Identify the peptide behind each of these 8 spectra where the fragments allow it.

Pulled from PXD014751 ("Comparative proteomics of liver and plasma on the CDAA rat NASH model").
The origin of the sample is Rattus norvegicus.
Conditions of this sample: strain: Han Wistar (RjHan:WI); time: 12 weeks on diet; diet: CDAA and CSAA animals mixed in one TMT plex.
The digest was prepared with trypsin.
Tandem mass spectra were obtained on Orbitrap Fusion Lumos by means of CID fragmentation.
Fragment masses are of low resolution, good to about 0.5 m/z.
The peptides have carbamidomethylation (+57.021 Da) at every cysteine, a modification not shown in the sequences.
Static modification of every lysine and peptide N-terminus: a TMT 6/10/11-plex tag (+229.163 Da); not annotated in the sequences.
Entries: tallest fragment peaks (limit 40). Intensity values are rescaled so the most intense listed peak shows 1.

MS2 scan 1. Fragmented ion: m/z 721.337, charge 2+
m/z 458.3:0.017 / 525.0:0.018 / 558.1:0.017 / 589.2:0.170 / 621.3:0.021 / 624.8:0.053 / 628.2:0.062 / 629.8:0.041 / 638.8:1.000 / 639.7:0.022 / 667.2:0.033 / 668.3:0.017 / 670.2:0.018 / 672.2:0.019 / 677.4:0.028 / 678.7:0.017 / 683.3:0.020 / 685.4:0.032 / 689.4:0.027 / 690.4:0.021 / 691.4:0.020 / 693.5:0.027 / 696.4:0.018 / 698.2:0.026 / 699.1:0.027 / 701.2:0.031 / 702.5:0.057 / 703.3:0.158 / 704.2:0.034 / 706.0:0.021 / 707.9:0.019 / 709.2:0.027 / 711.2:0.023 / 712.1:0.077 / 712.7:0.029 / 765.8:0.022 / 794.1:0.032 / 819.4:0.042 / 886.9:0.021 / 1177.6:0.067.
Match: EIM[Oxidation]AEDDQVF
Confidence: 70%
Matched peaks: b5 at 819.4, b8 at 1177.6

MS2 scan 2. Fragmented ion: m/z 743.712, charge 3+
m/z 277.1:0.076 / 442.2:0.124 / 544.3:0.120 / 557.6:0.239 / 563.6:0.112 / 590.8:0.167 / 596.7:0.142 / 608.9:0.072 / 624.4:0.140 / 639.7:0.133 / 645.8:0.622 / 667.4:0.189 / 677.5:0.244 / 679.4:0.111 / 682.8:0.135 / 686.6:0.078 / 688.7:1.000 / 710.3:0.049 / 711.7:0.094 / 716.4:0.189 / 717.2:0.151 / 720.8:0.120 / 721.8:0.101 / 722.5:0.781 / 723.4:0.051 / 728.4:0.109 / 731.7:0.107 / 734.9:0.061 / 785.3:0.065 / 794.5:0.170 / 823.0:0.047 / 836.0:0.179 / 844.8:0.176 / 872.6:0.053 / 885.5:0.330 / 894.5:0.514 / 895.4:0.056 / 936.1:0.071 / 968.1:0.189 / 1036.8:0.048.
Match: QSGVKEEHSFTVM[Oxidation]EF
Confidence: 99%
Bonds covered: 8 of 14; Peptide ends: one end was not made by the enzyme; Residues the ladder does not order: Q1-E7
Matched peaks: y2-H2O at 277.1, y3 at 442.2, b12+++ at 596.7, b7++ at 608.9, b13+++ at 645.8, b8++ at 677.5, b14+++ at 688.7, b9++ at 720.8, b10++ at 794.5, b11-H2O++ at 836.0, b11++ at 844.8, b12-H2O++ at 885.5, b12++ at 894.5, b13++ at 968.1

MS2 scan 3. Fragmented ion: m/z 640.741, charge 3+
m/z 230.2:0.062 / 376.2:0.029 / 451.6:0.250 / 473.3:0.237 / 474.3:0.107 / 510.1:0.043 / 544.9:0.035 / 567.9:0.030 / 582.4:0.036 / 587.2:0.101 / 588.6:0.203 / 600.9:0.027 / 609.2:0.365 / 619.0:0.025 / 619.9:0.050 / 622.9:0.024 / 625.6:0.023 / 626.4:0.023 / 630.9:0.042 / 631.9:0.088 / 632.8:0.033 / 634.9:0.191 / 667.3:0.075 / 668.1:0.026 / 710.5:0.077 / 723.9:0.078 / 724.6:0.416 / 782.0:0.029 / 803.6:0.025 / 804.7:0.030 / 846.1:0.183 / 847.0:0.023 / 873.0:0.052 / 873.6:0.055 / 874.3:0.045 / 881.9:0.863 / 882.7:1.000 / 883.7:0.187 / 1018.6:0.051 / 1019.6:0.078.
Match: KASSGEAKPK with an M+1 precursor
Confidence: 98%
Bonds covered: 4 of 9; Residues the ladder does not order: A2-E6, A7-K8
Matched peaks: y1 at 376.2, y4++ at 451.6, y2 at 473.3, b1 at 587.2, b8++ at 723.9, b6 at 1018.6

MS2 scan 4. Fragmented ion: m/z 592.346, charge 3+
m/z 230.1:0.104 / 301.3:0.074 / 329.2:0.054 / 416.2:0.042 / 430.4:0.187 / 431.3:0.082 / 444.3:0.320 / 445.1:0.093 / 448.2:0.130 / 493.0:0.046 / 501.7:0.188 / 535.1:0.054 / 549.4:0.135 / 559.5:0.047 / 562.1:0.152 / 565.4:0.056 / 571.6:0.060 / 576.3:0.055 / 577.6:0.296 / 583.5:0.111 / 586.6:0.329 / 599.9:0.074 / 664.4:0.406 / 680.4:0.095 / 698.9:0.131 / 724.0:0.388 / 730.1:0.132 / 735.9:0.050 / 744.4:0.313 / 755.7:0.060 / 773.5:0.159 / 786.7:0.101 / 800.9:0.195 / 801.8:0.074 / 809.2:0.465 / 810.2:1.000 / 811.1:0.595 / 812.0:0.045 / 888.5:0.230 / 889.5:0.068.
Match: VLFIADEIQTGLAR
Confidence: 35%
Matched peaks: a1 at 301.3, b1 at 329.2, y4 at 416.2, y8++ at 444.3, y9++ at 501.7, p-H2O+++ at 586.6, b10++ at 680.4, y13++ at 724.0, b5 at 773.5, b13++ at 800.9, b6 at 888.5, b6 13C at 889.5

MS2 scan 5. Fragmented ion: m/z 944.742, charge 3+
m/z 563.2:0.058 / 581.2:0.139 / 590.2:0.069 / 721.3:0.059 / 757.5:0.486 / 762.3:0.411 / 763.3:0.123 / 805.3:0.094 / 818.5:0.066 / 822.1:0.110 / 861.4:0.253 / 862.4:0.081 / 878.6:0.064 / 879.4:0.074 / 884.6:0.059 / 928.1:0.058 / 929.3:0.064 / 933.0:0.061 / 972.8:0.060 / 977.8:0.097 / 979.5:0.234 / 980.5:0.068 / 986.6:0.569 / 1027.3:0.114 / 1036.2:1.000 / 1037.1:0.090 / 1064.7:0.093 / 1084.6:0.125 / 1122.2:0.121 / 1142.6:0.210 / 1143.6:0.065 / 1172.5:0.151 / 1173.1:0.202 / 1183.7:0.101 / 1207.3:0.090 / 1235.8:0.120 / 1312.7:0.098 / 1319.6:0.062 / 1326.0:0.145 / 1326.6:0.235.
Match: QAYEEEYGSNLEDDVVGDTSGYY
Confidence: 90%
Bonds covered: 11 of 22; Peptide ends: one end was not made by the enzyme; Residues the ladder does not order: Q1-E4, G8-L11, D14-V15, T19-Y22
Matched peaks: y5 at 590.2, b4 at 721.3, b11++ at 757.5, y7 at 762.3, y7 13C at 763.3, b12++ at 822.1, y8 at 861.4, y8 13C at 862.4, b13++ at 879.4, b14-H2O++ at 928.1, b6 at 979.5, b6 13C at 980.5, b15++ at 986.6, b16++ at 1036.2, b17++ at 1064.7, b18++ at 1122.2, b7 at 1142.6, b7 13C at 1143.6, b19++ or y11-H2O at 1172.5, b20-H2O++ at 1207.3, b21-H2O++ at 1235.8, y12 at 1319.6, b22++ at 1326.0

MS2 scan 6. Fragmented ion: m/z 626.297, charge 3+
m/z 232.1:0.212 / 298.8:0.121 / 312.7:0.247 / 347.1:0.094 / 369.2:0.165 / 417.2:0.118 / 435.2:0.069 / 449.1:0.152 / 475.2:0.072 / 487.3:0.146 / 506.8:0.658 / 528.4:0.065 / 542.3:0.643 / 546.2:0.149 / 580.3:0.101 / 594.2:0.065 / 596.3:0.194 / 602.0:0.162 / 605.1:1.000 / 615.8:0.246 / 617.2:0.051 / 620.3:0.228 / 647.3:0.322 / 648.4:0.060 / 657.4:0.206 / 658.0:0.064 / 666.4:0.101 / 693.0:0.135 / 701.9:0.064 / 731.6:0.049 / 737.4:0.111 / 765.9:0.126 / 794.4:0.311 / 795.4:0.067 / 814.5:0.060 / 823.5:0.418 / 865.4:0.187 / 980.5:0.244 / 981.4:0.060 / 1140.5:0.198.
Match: EAGHLCDAFTAQN[Deamidated]GR
Confidence: 99%
Bonds covered: 11 of 14; Residues the ladder does not order: E1-G3, G14-R15
Matched peaks: y2 at 232.1, b4++ at 312.7, y3 at 347.1, b5++ at 369.2, b6++ at 449.1, y4 at 475.2, b3 at 487.3, b7++ at 506.8, b8++ at 542.3, y5 at 546.2, a4 at 596.3, b9++ at 615.8, p-H2O+++ at 620.3, y6 at 647.3, y6 13C at 648.4, b10-H2O++ at 657.4, b10++ at 666.4, b11-H2O++ at 693.0, b11++ at 701.9, b5 at 737.4, b12++ at 765.9, y7 at 794.4, y7 13C at 795.4, b13-H2O++ at 814.5, b13++ at 823.5, y8 at 865.4, y9 at 980.5, y9 13C at 981.4, y10 at 1140.5

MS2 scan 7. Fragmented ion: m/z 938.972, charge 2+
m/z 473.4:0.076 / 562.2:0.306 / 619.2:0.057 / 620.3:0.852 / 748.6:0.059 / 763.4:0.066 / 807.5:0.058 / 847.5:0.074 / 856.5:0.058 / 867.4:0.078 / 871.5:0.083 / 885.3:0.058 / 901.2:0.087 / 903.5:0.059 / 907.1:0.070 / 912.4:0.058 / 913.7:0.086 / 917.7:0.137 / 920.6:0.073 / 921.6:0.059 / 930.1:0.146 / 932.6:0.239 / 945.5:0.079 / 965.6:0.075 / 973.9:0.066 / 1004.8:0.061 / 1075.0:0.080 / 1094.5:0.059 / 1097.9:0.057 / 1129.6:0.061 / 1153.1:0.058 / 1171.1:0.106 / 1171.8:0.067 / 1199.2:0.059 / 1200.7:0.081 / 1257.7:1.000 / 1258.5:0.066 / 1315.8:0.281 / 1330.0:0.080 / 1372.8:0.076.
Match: GAFDPLDAIADVCQR
Confidence: 90%
Bonds covered: 6 of 14; Peptide ends: one end was not made by the enzyme; Residues the ladder does not order: G1-F3, P5-D7, A8-I9, V12-R15
Matched peaks: y4 at 562.2, b4 at 620.3, y6 at 748.6, p-H2O++ at 930.1, y8 at 932.6, b7 at 945.5, b9 at 1129.6, b10 at 1200.7, y11 at 1257.7, y11 13C at 1258.5, b11 at 1315.8, y12 at 1372.8

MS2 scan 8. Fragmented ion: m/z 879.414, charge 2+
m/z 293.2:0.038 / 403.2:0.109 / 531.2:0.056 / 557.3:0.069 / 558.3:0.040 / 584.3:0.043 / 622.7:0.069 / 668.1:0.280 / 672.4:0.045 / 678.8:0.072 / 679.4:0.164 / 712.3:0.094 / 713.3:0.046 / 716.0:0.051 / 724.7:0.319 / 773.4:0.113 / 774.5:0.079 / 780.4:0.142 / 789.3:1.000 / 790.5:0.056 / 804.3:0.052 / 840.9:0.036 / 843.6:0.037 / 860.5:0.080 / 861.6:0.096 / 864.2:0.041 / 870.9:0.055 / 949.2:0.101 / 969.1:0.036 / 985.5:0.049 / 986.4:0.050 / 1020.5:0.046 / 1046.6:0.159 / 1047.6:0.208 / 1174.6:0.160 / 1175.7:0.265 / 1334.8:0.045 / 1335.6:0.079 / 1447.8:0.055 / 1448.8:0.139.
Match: LDVDTSWQCLEY
Confidence: 99%
Bonds covered: 8 of 11; Peptide ends: one end was not made by the enzyme; Residues the ladder does not order: L1-V3, E11-Y12
Matched peaks: y2-H2O at 293.2, b3 at 557.3, y4 at 584.3, b4 at 672.4, y5 at 712.3, y5 13C at 713.3, b5 at 773.4, b6 at 860.5, y7 at 985.5, b7 at 1046.6, b8 at 1174.6, b9 at 1334.8, b10 at 1447.8